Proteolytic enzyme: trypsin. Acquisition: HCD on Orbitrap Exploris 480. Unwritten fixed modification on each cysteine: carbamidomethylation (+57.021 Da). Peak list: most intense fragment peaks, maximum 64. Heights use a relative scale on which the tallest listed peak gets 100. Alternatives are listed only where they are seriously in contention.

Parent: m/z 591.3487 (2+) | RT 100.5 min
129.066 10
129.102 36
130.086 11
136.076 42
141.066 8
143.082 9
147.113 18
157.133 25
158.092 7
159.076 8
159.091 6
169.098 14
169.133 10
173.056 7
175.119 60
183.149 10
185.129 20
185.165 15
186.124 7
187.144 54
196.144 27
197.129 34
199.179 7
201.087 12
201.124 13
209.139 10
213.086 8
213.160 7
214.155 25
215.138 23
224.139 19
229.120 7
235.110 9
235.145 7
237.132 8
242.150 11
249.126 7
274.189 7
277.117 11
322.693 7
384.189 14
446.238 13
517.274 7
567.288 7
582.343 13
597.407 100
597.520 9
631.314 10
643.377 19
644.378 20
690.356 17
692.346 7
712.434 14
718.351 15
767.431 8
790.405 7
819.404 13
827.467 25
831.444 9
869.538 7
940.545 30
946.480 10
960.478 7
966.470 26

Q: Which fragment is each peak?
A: y1-NH3 at 158.092, y1 at 175.119, a2 at 214.155, b2-H2O at 224.139, b2 at 242.150, y2 at 274.189, precursor-H2O^2+ at 582.343, y5 at 597.407, y6 at 712.434, y7 at 827.467, y8 at 940.545

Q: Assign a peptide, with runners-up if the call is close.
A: QLLDDPLLVR
Chance of being right: 0.99
Close rivals: none found